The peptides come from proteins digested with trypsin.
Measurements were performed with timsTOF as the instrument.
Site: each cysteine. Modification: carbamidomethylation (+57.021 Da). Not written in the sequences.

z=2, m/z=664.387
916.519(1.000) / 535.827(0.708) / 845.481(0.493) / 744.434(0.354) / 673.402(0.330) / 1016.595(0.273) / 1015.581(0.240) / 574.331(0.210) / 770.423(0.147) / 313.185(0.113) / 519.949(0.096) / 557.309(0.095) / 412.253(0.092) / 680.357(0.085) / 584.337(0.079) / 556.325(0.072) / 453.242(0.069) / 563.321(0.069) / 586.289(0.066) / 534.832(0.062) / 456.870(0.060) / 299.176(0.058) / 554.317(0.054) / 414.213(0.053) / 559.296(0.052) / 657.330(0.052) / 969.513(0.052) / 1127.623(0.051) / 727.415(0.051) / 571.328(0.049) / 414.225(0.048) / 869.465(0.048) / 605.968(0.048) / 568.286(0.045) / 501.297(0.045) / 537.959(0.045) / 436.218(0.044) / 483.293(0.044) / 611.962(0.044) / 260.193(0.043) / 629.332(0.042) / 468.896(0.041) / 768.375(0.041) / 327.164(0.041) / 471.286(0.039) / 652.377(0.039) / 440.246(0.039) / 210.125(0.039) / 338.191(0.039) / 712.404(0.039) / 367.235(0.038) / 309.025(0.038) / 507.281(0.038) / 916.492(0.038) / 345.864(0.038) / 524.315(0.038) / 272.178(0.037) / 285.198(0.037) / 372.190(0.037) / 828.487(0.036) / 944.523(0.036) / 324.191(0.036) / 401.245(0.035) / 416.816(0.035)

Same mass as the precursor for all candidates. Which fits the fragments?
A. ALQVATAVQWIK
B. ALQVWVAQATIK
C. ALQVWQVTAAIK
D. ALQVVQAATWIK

Best fit: A
How many b and y ions does each candidate match? 11 for A, 5 for B, 5 for C and 5 for D.

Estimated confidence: firm
Assigned peaks: y2 260.193; b3 313.185; b4 412.253; int VQW 414.213; b5 483.293; y4-NH3 557.309; y10-H2O^2 563.321; y4 574.331; b6 584.337; y5 673.402; y6-NH3 727.415; y6 744.434; y7 845.481; y8 916.519; y9 1015.581